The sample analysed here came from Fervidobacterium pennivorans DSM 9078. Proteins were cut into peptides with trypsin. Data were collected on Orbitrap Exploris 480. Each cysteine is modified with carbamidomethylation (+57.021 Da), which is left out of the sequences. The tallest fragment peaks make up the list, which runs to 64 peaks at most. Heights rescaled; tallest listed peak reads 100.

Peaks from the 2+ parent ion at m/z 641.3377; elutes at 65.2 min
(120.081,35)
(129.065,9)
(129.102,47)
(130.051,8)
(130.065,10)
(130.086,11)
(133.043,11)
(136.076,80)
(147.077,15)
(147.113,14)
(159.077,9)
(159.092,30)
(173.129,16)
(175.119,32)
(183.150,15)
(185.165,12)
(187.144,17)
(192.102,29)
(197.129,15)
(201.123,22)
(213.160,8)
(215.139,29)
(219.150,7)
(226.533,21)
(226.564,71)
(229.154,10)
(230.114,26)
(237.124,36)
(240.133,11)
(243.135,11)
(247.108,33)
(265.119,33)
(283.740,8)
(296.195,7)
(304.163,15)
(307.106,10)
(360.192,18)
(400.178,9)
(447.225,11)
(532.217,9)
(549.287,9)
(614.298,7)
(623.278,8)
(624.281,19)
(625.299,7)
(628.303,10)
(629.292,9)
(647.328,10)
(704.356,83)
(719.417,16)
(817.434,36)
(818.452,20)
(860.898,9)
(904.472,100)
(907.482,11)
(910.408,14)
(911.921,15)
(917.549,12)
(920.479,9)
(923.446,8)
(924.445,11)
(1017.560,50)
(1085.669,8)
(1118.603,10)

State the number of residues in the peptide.
The peptide has 11 residues.

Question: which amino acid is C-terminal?
R (arginine).

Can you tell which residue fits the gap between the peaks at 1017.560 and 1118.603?
The gap equals 101.043 and corresponds to threonine (T), which has a residue mass of 101.048.

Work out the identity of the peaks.
175.119 y1 +R, 304.163 y2 +E, 647.328 y5 +TIE, 704.356 y6 +G, 817.434 y7 +I, 904.472 y8 +S, 1017.560 y9 +I, 1118.603 y10 +T, 265.119 b2 +YT, 247.108 b2-H2O, 360.192 b3-H2O, 447.225 b4-H2O, 237.124 a2, 159.077 GT internal, 173.129 IS-CO internal, 187.144 TI-CO internal, 197.129 TI-H2O internal, 201.123 IS internal, 215.139 TI internal, 243.135 IE internal, 136.076 imm(Y)

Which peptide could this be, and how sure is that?
YTISIGTIEER
ID confidence: 99%
Lower-ranked matches: n/a

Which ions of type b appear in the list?
b2.